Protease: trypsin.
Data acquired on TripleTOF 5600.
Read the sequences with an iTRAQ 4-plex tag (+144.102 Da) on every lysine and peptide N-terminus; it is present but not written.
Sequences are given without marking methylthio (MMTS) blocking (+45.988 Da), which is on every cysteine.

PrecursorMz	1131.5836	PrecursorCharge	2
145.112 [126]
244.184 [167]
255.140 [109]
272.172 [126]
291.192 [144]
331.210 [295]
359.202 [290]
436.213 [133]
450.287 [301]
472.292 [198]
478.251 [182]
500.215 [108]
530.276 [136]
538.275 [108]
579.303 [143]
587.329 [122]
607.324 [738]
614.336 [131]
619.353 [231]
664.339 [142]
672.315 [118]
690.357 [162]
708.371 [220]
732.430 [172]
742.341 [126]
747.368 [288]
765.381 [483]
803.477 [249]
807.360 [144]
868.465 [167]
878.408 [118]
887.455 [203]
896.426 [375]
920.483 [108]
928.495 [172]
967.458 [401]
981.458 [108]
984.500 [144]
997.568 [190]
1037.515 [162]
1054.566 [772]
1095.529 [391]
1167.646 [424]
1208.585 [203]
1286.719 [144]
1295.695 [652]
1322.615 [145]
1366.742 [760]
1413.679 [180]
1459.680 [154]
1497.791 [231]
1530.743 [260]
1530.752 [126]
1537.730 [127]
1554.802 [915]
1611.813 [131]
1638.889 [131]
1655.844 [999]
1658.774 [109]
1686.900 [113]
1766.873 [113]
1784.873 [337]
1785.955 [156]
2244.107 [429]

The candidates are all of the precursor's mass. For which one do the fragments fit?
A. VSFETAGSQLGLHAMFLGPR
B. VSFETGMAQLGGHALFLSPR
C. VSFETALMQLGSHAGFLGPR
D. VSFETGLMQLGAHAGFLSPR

Best fit: B
The number of matched b and y ions is 7 for A, 21 for B, 6 for C and 11 for D.

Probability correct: 99%
Assignments: 255.140 (y2-NH3); 272.172 (y2); 331.210 (b2); 359.202 (y3); 450.287 (a3); 472.292 (y4); 607.324 (b4); 619.353 (y5); 690.357 (b5-H2O); 708.371 (b5); 732.430 (y6); 747.368 (b6-H2O); 765.381 (b6); 803.477 (y7); 878.408 (b7-H2O); 887.455 (b16-NH3^2+); 896.426 (b7); 967.458 (b8); 997.568 (y9); 1054.566 (y10); 1095.529 (b9); 1167.646 (y11); 1208.585 (b10); 1295.695 (y12); 1366.742 (y13); 1459.680 (b13); 1497.791 (y14); 1530.752 (b14); 1554.802 (y15); 1655.844 (y16); 1766.873 (y17-H2O); 1784.873 (y17)